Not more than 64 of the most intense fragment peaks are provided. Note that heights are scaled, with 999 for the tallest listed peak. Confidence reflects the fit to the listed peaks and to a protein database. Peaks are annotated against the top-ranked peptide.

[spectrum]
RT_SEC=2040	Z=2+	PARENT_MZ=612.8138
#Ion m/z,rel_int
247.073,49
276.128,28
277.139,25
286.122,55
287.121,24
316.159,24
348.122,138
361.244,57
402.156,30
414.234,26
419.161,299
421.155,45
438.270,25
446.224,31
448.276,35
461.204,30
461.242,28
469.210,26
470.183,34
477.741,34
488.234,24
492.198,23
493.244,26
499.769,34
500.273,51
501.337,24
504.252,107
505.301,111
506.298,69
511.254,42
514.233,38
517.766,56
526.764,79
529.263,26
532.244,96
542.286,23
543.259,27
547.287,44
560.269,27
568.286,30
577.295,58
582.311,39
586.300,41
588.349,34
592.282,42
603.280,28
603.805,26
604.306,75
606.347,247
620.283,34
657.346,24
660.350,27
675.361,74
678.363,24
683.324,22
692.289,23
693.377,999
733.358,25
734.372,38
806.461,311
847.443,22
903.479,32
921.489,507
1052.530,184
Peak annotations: int MD (247.073), b3-H2O (286.122), int TMD (348.122), y3 (361.244), b4 (419.161), y4 (448.276), int TMDI (461.204), a5 (504.252), y5 (505.301), b5-H2O (514.233), y10-H2O++ (517.766), y10++ (526.764), b5 (532.244), y11-H2O++ (568.286), y11++ (577.295), p-H2O++ (603.805), y6 (606.347), y7-H2O (675.361), y7 (693.377), y8 (806.461), y9-H2O (903.479), y9 (921.489), y10 (1052.530)
Best hit: ATMDISTGSLTK
Confidence in the match: 99%
Mods: none
Elemental formula: C50H89N13O20S
Mass error: +5.1 ppm
Intensity explained: 73%
Bonds covered: 9 of 11
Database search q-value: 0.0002
Order not fixed by the main ion series: L10-K12

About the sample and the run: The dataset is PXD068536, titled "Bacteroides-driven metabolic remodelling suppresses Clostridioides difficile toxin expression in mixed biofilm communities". Sample source (organism): Phocaeicola dorei CL02T00C15. Experimental condition: strain: CL02T00C15; medium: SAB+ broth. Peptides were generated by digestion with trypsin. The measurements were made on timsTOF Pro.